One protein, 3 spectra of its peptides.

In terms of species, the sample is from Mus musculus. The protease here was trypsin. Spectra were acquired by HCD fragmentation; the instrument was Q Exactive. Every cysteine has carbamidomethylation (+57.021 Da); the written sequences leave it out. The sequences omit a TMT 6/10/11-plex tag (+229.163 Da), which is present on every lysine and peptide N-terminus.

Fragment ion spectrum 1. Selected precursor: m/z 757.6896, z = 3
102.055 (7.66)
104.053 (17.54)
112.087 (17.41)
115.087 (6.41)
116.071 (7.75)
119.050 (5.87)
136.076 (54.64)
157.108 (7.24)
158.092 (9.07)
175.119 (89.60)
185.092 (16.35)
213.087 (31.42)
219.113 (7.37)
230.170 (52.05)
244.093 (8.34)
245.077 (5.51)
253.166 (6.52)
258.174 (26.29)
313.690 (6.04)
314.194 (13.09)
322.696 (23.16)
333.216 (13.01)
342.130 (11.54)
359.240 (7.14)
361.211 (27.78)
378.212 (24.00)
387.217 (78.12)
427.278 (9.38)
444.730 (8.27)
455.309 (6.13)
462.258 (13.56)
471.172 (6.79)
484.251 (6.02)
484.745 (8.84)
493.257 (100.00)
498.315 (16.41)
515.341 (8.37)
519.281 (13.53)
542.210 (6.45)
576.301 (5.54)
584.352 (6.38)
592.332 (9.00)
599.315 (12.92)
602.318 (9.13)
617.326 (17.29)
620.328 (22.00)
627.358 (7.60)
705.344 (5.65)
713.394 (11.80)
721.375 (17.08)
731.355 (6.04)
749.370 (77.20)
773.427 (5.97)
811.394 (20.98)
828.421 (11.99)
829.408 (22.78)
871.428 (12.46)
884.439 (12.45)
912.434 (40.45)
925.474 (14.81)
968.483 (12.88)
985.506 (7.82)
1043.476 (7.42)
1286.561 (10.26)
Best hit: MTGTEYMQDPDEEALRR
P(correct): 0.99
Labelled peaks:
102.055 (7.66) = imm E
104.053 (17.54) = imm M
112.087 (17.41) = imm R-NH3
115.087 (6.41) = ?
116.071 (7.75) = ?
119.050 (5.87) = ?
136.076 (54.64) = imm Y
157.108 (7.24) = y(1)-H2O
158.092 (9.07) = y(1)-NH3
175.119 (89.60) = y(1)
185.092 (16.35) = internal DP-CO
213.087 (31.42) = internal DP
219.113 (7.37) = ?
230.170 (52.05) = intact tag
244.093 (8.34) = internal QD
245.077 (5.51) = internal DE
253.166 (6.52) = ?
258.174 (26.29) = y(4) 2+
313.690 (6.04) = y(5)-H2O 2+
314.194 (13.09) = y(2)-NH3
322.696 (23.16) = y(5) 2+
333.216 (13.01) = a(1)
342.130 (11.54) = internal PDE
359.240 (7.14) = ?
361.211 (27.78) = b(1)
378.212 (24.00) = y(6)-H2O 2+
387.217 (78.12) = y(6) 2+
427.278 (9.38) = y(3)-NH3
444.730 (8.27) = y(7) 2+
455.309 (6.13) = ?
462.258 (13.56) = b(2)
471.172 (6.79) = internal PDEE
484.251 (6.02) = y(8)-H2O 2+
484.745 (8.84) = y(8)-NH3 2+
493.257 (100.00) = y(8) 2+
498.315 (16.41) = y(4)-NH3
515.341 (8.37) = y(4)
519.281 (13.53) = b(3)
542.210 (6.45) = internal PDEEA
576.301 (5.54) = ?
584.352 (6.38) = ?
592.332 (9.00) = a(4)
599.315 (12.92) = ?
602.318 (9.13) = b(4)-H2O
617.326 (17.29) = ?
620.328 (22.00) = b(4)
627.358 (7.60) = y(5)-NH3
705.344 (5.65) = ?
713.394 (11.80) = ?
721.375 (17.08) = a(5)
731.355 (6.04) = b(5)-H2O
749.370 (77.20) = b(5)
773.427 (5.97) = y(6)
811.394 (20.98) = ?
828.421 (11.99) = ?
829.408 (22.78) = ?
871.428 (12.46) = y(7)-NH3
884.439 (12.45) = a(6)
912.434 (40.45) = b(6)
925.474 (14.81) = ?
968.483 (12.88) = y(8)-NH3
985.506 (7.82) = y(8)
1043.476 (7.42) = b(7)
1286.561 (10.26) = b(9)

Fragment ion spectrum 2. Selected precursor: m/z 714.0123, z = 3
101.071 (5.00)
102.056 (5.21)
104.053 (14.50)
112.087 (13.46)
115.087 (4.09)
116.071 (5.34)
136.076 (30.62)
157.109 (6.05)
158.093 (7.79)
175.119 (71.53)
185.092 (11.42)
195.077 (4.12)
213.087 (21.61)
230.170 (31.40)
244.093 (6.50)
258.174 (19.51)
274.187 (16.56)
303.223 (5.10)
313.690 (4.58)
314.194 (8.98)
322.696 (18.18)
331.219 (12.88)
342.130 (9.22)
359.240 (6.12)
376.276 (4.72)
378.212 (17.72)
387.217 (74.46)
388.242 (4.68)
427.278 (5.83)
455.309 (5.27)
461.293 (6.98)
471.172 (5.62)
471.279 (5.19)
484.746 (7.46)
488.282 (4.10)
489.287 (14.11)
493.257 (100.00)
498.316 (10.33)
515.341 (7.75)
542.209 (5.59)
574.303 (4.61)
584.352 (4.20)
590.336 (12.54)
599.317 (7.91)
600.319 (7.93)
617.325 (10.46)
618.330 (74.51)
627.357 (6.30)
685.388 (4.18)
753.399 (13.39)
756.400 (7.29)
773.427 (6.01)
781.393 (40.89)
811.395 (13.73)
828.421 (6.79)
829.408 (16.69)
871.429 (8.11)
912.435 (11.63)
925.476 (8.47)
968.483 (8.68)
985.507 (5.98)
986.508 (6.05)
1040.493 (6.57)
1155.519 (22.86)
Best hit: TGTEYMQDPDEEALRR
P(correct): 0.99
Labelled peaks:
101.071 (5.00) = imm Q
102.056 (5.21) = imm E
104.053 (14.50) = imm M
112.087 (13.46) = imm R-NH3
115.087 (4.09) = ?
116.071 (5.34) = ?
136.076 (30.62) = imm Y
157.109 (6.05) = y(1)-H2O
158.093 (7.79) = y(1)-NH3
175.119 (71.53) = y(1)
185.092 (11.42) = internal DP-CO
195.077 (4.12) = ?
213.087 (21.61) = internal DP
230.170 (31.40) = intact tag
244.093 (6.50) = internal QD
258.174 (19.51) = y(4) 2+
274.187 (16.56) = ?
303.223 (5.10) = a(1)
313.690 (4.58) = y(5)-H2O 2+
314.194 (8.98) = y(2)-NH3
322.696 (18.18) = y(5) 2+
331.219 (12.88) = b(1)
342.130 (9.22) = internal PDE
359.240 (6.12) = ?
376.276 (4.72) = ?
378.212 (17.72) = y(6)-H2O 2+
387.217 (74.46) = y(6) 2+
388.242 (4.68) = b(2)
427.278 (5.83) = y(3)-NH3
455.309 (5.27) = ?
461.293 (6.98) = a(3)
471.172 (5.62) = internal PDEE
471.279 (5.19) = b(3)-H2O
484.746 (7.46) = y(8)-NH3 2+
488.282 (4.10) = ?
489.287 (14.11) = b(3)
493.257 (100.00) = y(8) 2+
498.316 (10.33) = y(4)-NH3
515.341 (7.75) = y(4)
542.209 (5.59) = internal PDEEA
574.303 (4.61) = ?
584.352 (4.20) = ?
590.336 (12.54) = a(4)
599.317 (7.91) = ?
600.319 (7.93) = b(4)-H2O
617.325 (10.46) = ?
618.330 (74.51) = b(4)
627.357 (6.30) = y(5)-NH3
685.388 (4.18) = ?
753.399 (13.39) = a(5)
756.400 (7.29) = y(6)-NH3
773.427 (6.01) = y(6)
781.393 (40.89) = b(5)
811.395 (13.73) = ?
828.421 (6.79) = ?
829.408 (16.69) = ?
871.429 (8.11) = y(7)-NH3
912.435 (11.63) = b(6)
925.476 (8.47) = ?
968.483 (8.68) = y(8)-NH3
985.507 (5.98) = y(8)
986.508 (6.05) = y(8) iso1
1040.493 (6.57) = b(7)
1155.519 (22.86) = b(8)

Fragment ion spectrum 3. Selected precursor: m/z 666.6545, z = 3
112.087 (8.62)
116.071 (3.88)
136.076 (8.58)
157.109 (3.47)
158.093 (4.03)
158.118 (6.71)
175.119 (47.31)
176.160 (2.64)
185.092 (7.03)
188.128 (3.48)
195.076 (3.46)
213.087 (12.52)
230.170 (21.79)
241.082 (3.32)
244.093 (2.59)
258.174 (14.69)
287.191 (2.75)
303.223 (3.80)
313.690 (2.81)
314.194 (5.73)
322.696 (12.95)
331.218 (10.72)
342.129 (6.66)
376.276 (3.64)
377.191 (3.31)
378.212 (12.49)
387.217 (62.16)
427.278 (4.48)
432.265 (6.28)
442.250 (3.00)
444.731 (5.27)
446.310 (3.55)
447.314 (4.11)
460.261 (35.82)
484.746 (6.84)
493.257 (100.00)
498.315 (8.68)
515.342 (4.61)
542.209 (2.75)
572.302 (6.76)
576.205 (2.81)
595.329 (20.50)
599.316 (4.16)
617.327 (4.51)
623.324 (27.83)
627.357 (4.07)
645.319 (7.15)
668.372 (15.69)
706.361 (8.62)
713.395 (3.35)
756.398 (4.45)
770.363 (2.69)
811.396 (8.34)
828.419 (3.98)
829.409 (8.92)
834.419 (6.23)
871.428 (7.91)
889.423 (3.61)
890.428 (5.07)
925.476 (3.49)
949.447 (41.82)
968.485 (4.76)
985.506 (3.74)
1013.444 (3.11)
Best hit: TEYM[+15.9949]QDPDEEALRR
P(correct): 0.99
Labelled peaks:
112.087 (8.62) = imm R-NH3
116.071 (3.88) = ?
136.076 (8.58) = imm Y
157.109 (3.47) = y(1)-H2O
158.093 (4.03) = y(1)-NH3
158.118 (6.71) = ?
175.119 (47.31) = y(1)
176.160 (2.64) = ?
185.092 (7.03) = internal DP-CO
188.128 (3.48) = ?
195.076 (3.46) = ?
213.087 (12.52) = internal DP
230.170 (21.79) = intact tag
241.082 (3.32) = ?
244.093 (2.59) = internal QD
258.174 (14.69) = y(4) 2+
287.191 (2.75) = ?
303.223 (3.80) = a(1)
313.690 (2.81) = y(5)-H2O 2+
314.194 (5.73) = y(2)-NH3
322.696 (12.95) = y(5) 2+
331.218 (10.72) = b(1)
342.129 (6.66) = internal PDE
376.276 (3.64) = ?
377.191 (3.31) = ?
378.212 (12.49) = y(6)-H2O 2+
387.217 (62.16) = y(6) 2+
427.278 (4.48) = y(3)-NH3
432.265 (6.28) = a(2)
442.250 (3.00) = b(2)-H2O
444.731 (5.27) = y(7) 2+
446.310 (3.55) = ?
447.314 (4.11) = ?
460.261 (35.82) = b(2)
484.746 (6.84) = y(8)-NH3 2+
493.257 (100.00) = y(8) 2+
498.315 (8.68) = y(4)-NH3
515.342 (4.61) = y(4)
542.209 (2.75) = internal PDEEA
572.302 (6.76) = ?
576.205 (2.81) = ?
595.329 (20.50) = a(3)
599.316 (4.16) = ?
617.327 (4.51) = ?
623.324 (27.83) = b(3)
627.357 (4.07) = y(5)-NH3
645.319 (7.15) = prec-CH4SO 3+
668.372 (15.69) = ?
706.361 (8.62) = b(4)-CH4SO
713.395 (3.35) = ?
756.398 (4.45) = y(6)-NH3
770.363 (2.69) = b(4)
811.396 (8.34) = ?
828.419 (3.98) = ?
829.409 (8.92) = ?
834.419 (6.23) = b(5)-CH4SO
871.428 (7.91) = y(7)-NH3
889.423 (3.61) = ?
890.428 (5.07) = ?
925.476 (3.49) = ?
949.447 (41.82) = b(6)-CH4SO
968.485 (4.76) = y(8)-NH3
985.506 (3.74) = y(8)
1013.444 (3.11) = b(6)

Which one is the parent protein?
LIM domain-binding protein 3 (Ldb3, Q9JKS4).

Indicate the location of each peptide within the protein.
MTGTEYMQDPDEEALRR (278-294), TGTEYMQDPDEEALRR (279-294), TEYMQDPDEEALRR (281-294).

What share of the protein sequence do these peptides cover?
Coverage: 17 of 723 residues, 2%.